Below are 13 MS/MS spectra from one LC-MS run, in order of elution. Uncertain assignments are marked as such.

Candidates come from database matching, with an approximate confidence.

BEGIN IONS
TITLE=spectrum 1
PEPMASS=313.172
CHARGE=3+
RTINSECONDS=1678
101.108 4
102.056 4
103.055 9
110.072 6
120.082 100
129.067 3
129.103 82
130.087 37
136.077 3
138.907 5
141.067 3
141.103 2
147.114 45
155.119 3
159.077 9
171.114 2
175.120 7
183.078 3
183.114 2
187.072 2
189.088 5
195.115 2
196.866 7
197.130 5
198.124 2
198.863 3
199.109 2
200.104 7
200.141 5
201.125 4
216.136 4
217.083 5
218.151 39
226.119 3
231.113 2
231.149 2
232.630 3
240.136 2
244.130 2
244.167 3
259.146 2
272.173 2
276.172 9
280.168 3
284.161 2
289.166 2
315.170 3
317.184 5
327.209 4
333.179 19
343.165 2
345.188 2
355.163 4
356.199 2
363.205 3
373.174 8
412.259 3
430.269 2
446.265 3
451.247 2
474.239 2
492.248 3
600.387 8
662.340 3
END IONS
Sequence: FKSEIDAK
How sure: almost certain
Annotation: 101.108 imm. K, 102.056 imm. E, 120.082 imm. F, 129.103 y1-H2O, 130.087 y1-NH3, 147.114 y1, 159.077 internal DA-CO, 187.072 internal DA, 189.088 internal SE-CO, 198.124 internal KS-H2O, 200.141 y2-H2O, 201.125 y2-NH3, 216.136 internal KS, 217.083 internal SE, 218.151 y2, 259.146 b2-NH3, 276.172 b2, 315.170 y3-H2O, 333.179 y3, 363.205 b3, 446.265 y4, 474.239 b4-H2O, 492.248 b4, 662.340 y6

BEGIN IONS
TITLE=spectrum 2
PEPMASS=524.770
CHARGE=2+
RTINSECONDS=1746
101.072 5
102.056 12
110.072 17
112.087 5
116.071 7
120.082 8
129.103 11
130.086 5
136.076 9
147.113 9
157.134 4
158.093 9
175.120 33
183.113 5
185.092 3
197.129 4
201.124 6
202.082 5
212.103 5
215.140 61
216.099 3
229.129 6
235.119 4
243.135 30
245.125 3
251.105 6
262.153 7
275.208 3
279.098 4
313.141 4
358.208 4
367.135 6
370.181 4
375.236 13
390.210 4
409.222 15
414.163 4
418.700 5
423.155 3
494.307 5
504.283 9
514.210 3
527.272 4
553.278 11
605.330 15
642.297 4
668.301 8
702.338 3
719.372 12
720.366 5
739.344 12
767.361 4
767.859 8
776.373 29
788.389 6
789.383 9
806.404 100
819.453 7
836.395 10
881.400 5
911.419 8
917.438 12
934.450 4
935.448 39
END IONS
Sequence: IESNTELSR
How sure: almost certain
Annotation: 102.056 imm. E, 112.087 imm. R-NH3, 158.093 y1-NH3, 175.120 y1, 183.113 internal LS-H2O, 201.124 internal LS, 202.082 internal SN, 215.140 a2, 216.099 internal NT, 243.135 b2, 245.125 y2-NH3, 262.153 y2, 358.208 y3-NH3, 375.236 y3, 504.283 y4, 605.330 y5, 719.372 y6, 788.389 y7-H2O, 789.383 y7-NH3, 806.404 y7, 917.438 y8-H2O, 935.448 y8

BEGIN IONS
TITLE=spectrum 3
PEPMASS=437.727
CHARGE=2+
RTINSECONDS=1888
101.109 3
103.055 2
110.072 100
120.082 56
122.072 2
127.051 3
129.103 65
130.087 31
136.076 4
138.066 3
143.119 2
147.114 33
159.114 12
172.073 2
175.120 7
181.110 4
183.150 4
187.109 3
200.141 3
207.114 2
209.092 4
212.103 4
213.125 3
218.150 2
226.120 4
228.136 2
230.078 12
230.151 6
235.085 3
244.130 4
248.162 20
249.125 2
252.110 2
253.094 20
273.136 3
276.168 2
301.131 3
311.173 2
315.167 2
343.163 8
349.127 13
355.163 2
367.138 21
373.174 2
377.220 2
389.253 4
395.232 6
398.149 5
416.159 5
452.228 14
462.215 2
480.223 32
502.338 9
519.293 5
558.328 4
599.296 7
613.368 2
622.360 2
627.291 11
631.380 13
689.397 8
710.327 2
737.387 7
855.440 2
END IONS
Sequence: HDNLFTK
How sure: almost certain
Annotation: 101.109 imm. K, 110.072 imm. H, 120.082 imm. F, 129.103 y1-H2O, 130.087 y1-NH3, 147.114 y1, 200.141 internal NL-CO, 228.136 internal NL, 230.078 internal DN, 230.151 y2-H2O, 235.085 b2-H2O, 248.162 y2, 249.125 internal FT, 253.094 b2, 343.163 internal DNL, 349.127 b3-H2O, 367.138 b3, 377.220 y3-H2O, 395.232 y3, 452.228 a4, 462.215 b4-H2O, 480.223 b4, 599.296 a5, 622.360 y5, 627.291 b5, 710.327 b6-H2O, 737.387 y6

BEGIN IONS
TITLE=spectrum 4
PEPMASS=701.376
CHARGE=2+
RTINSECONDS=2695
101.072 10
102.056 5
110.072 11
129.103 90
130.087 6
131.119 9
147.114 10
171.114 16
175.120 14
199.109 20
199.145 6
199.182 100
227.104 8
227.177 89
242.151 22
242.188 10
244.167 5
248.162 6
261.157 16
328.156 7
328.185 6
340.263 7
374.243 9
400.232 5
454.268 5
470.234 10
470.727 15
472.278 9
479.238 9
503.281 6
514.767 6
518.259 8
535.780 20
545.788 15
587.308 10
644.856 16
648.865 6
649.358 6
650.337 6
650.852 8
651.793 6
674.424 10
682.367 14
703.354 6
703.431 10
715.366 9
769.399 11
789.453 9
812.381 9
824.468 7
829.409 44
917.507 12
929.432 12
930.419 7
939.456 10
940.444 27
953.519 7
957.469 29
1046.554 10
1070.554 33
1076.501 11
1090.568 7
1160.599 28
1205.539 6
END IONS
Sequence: TPLHEAHIELGGK
How sure: highly likely
Annotation: 102.056 imm. E, 110.072 imm. H, 129.103 y1-H2O, 130.087 y1-NH3, 147.114 y1, 171.114 a2, 199.109 b2, 261.157 y3, 374.243 y4, 503.281 y5, 514.767 b9 2+, 545.788 y10 2+, 650.852 y12 2+, 824.468 y8, 953.519 y9, 1090.568 y10
Probable co-eluting peptide: IKNEQDATLTLR (2+, m/z 701.39): 175.120 y1, 242.188 b2, 674.424 y6, 789.453 y7, 917.507 y8, 1046.554 y9, 1160.599 y10

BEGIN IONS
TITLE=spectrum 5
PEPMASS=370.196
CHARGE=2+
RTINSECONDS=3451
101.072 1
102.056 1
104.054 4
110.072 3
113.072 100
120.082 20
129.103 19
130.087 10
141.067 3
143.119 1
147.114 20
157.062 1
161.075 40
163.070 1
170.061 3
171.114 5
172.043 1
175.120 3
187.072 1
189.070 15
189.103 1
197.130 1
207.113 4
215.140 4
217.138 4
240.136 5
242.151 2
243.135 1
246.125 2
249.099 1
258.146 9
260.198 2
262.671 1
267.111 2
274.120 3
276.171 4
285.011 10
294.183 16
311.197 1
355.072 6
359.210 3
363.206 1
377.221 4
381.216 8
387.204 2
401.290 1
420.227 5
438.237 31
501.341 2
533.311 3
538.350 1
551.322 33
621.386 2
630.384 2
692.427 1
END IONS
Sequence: GMLGSFK
How sure: almost certain
Annotation: 104.054 imm. M, 120.082 imm. F, 129.103 y1-H2O, 130.087 y1-NH3, 143.119 internal LG-CO, 147.114 y1, 161.075 a2, 171.114 internal LG, 189.070 b2, 240.136 internal LGS-H2O, 258.146 internal LGS, 276.171 y2-H2O, 294.183 y2, 363.206 y3-H2O, 381.216 y3, 420.227 y4-H2O, 438.237 y4, 533.311 y5-H2O, 551.322 y5

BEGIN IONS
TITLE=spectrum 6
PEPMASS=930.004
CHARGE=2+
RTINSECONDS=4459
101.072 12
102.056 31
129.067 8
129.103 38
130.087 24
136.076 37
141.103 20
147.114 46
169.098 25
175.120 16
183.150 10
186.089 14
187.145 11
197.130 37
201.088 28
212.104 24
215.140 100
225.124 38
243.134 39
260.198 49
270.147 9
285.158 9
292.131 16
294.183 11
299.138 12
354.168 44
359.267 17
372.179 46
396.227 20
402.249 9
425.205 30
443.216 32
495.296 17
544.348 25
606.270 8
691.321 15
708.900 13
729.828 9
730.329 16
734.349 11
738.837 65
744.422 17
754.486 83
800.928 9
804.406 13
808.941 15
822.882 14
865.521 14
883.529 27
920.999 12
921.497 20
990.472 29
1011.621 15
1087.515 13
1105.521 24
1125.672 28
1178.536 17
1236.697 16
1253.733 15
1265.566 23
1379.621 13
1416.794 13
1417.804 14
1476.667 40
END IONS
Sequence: EIEAYQNKEPLGQVLK
How sure: almost certain
Annotation: 101.072 imm. Q, 102.056 a1, 129.103 y1-H2O, 130.087 y1-NH3, 136.076 imm. Y, 147.114 y1, 186.089 internal GQ, 201.088 internal EA, 215.140 a2, 225.124 b2-H2O, 243.134 b2, 260.198 y2, 285.158 internal GQV, 292.131 internal YQ, 354.168 b3-H2O, 359.267 y3, 372.179 b3, 396.227 internal PLGQ, 425.205 b4-H2O, 443.216 b4, 495.296 internal PLGQV, 544.348 y5, 708.900 y12 2+, 744.422 y13 2+, 754.486 y7, 808.941 y14 2+, 865.521 y8-H2O, 883.529 y8, 920.999 precursor-H2O 2+, 921.497 precursor-NH3 2+, 1011.621 y9, 1087.515 b9-H2O, 1105.521 b9, 1125.672 y10, 1236.697 y11-NH3, 1253.733 y11, 1416.794 y12, 1417.804 y12 13C
Probable co-eluting peptide: ITPAPNSGMGEIC[Carbamidomethyl]EINR (2+, m/z 929.95): 175.120 y1, 402.249 y3, 691.321 y5, 804.406 y6, 990.472 y8, 1178.536 y10, 1265.566 y11, 1379.621 y12, 1476.667 y13

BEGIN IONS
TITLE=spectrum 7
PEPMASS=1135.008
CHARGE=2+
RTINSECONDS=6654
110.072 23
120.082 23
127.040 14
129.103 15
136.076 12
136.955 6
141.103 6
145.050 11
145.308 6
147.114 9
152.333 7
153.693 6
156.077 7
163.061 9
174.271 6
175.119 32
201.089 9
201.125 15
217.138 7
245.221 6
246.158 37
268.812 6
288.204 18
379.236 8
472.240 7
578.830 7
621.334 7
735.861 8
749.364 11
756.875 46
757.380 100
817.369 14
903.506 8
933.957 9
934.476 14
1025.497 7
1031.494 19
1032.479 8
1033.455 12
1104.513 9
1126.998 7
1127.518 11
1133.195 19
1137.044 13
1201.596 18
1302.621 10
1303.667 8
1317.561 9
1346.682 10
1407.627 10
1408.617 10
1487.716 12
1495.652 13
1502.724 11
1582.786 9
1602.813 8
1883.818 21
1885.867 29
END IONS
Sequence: AMMGEFDGQTGILTGHFDDAR
How sure: highly likely
Annotation: 110.072 imm. H, 120.082 imm. F, 175.119 y1, 246.158 y2, 735.861 y14-NH3 2+, 817.369 y7, 1031.494 y9, 1201.596 y11, 1302.621 y12, 1487.716 y14

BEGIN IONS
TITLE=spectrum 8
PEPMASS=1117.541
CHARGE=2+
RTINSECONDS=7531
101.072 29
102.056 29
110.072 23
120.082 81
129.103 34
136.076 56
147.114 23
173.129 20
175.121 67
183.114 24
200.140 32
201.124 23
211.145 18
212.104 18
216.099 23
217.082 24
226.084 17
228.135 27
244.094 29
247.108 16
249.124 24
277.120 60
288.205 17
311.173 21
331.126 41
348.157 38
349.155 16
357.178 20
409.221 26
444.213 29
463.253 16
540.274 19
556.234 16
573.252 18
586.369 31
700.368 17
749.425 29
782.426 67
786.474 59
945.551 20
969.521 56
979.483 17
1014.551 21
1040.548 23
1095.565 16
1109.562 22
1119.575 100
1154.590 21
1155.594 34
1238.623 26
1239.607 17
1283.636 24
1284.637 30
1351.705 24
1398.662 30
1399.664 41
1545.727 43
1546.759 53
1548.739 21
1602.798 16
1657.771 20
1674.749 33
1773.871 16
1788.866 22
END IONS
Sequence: FEAIGDSYIENNVPYIAYR
How sure: highly likely
Annotation: 102.056 imm. E, 120.082 imm. F, 136.076 imm. Y, 175.121 y1, 249.124 a2, 277.120 b2, 311.173 internal NVP, 348.157 b3, 357.178 internal IEN, 409.221 y3, 782.426 y6, 979.483 y17 2+, 1238.623 y10, 1351.705 y11, 1773.871 y15

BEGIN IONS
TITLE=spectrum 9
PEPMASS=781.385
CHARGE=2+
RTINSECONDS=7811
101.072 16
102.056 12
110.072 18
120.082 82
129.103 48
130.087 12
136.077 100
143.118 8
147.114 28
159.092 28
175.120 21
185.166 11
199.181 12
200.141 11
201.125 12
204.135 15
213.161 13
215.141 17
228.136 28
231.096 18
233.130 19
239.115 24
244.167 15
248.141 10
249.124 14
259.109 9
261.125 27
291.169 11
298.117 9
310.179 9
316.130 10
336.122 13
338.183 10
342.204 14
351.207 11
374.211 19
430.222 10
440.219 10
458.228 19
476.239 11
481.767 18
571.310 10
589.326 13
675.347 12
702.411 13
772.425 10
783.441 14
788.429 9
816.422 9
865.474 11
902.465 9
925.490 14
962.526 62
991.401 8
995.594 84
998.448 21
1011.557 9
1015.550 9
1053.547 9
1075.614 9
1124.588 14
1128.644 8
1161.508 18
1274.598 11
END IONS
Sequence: EFGFFNEVTSISGK
How sure: about even
Annotation: 102.056 a1, 120.082 imm. F, 129.103 y1-H2O, 130.087 y1-NH3, 147.114 y1, 204.135 y2, 249.124 a2, 259.109 b2-H2O, 291.169 y3, 316.130 b3-H2O

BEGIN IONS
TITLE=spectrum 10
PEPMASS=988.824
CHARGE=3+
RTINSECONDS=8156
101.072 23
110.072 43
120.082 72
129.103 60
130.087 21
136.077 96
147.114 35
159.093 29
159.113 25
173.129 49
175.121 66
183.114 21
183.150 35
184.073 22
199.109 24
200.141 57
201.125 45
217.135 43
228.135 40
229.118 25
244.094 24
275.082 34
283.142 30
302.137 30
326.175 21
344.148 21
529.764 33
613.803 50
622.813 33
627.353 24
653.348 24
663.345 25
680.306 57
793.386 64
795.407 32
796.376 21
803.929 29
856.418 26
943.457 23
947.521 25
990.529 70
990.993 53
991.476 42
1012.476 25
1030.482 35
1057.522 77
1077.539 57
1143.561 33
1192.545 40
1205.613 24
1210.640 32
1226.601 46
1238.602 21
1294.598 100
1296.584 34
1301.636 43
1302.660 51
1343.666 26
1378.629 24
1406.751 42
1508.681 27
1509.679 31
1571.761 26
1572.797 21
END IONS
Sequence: RDEILNDSSLTVLDVGC[Carbamidomethyl]GGGILSESMAR
How sure: almost certain
Annotation: 175.121 y1, 228.135 internal GGI, 275.082 internal GC[Carbamidomethyl]G, 613.803 b11-H2O 2+, 622.813 b11 2+, 627.353 b5, 663.345 b12-H2O 2+, 680.306 y6, 793.386 y7, 856.418 b7, 943.457 b8, 1012.476 b9-H2O, 1030.482 b9, 1077.539 y11, 1143.561 b10, 1226.601 b11-H2O, 1294.598 y13, 1343.666 b12, 1508.681 y15, 1509.679 y15 13C, 1571.761 b14

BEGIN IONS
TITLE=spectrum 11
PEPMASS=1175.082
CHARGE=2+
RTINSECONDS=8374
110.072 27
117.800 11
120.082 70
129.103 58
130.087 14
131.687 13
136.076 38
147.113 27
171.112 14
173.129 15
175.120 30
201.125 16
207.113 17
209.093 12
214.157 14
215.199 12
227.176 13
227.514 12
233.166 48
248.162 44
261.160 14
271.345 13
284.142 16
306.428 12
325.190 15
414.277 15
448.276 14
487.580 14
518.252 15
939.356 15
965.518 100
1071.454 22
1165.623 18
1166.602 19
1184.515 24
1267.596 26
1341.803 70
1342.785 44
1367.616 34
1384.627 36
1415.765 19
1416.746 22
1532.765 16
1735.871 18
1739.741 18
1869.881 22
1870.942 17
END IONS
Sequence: FIDDDDNVHLTVPWSFSITK
How sure: highly likely
Annotation: 110.072 imm. H, 120.082 imm. F, 129.103 y1-H2O, 130.087 y1-NH3, 147.113 y1, 233.166 a2, 248.162 y2, 261.160 b2, 448.276 y4, 965.518 y8, 1071.454 b9, 1165.623 y10, 1184.515 b10, 1367.616 b12-NH3, 1384.627 b12, 1415.765 y12

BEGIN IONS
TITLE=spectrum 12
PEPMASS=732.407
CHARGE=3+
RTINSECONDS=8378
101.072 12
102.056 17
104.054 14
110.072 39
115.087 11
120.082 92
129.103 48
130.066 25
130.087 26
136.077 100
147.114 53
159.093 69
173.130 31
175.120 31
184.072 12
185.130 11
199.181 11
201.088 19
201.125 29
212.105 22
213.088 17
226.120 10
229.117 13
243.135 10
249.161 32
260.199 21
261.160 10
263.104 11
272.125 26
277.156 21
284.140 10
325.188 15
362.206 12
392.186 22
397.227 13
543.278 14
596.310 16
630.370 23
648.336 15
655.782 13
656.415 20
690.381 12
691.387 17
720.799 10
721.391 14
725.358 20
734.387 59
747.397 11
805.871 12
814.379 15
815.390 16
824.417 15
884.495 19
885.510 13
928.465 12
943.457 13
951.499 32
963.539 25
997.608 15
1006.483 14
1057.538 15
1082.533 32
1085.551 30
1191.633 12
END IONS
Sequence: NPDLRPSYAALLNNPWLIK
How sure: highly likely
Annotation: 129.103 y1-H2O, 130.087 y1-NH3, 136.077 imm. Y, 147.114 y1, 159.093 imm. W, 212.105 b2, 260.199 y2, 397.227 internal PWL, 543.278 b10 2+, 596.310 b5, 656.415 y5, 884.495 y7, 943.457 b8, 997.608 y8, 1085.551 b10

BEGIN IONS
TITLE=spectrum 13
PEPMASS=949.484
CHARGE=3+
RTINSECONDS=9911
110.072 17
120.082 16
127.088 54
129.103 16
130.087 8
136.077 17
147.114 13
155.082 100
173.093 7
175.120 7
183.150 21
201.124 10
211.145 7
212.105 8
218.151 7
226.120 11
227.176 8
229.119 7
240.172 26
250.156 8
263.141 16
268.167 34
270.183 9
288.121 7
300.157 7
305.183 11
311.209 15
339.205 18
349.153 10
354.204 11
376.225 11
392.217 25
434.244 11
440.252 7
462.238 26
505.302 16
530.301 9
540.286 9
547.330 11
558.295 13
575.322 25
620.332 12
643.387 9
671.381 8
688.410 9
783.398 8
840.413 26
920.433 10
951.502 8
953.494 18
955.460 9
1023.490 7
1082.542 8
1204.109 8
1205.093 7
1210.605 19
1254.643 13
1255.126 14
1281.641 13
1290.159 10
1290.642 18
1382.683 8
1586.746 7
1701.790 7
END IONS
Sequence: GPIATADLVVAHDGFTAGAELGYDISSAK
How sure: almost certain
Annotation: 110.072 imm. H, 120.082 imm. F, 127.088 a2, 129.103 y1-H2O, 130.087 y1-NH3, 136.077 imm. Y, 147.114 y1, 155.082 b2, 173.093 internal AT, 183.150 internal PI-CO, 201.124 y2-NH3, 211.145 internal PI, 218.151 y2, 229.119 internal DL, 240.172 a3, 250.156 b3-H2O, 268.167 b3, 270.183 internal VVA, 288.121 internal TAD, 300.157 internal ADL, 305.183 y3, 311.209 a4, 339.205 b4, 392.217 y4, 440.252 b5, 505.302 y5, 620.332 y6, 783.398 y7, 840.413 y8, 953.494 y9, 955.460 y19 2+, 1082.542 y10, 1204.109 y24 2+, 1210.605 y12, 1254.643 y25 2+, 1281.641 y13, 1290.159 y26 2+, 1382.683 y14, 1701.790 y17

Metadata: Origin (species): Candida albicans. Cleaved with trypsin. Precursors were fragmented using HCD; instrument: LTQ Orbitrap Elite.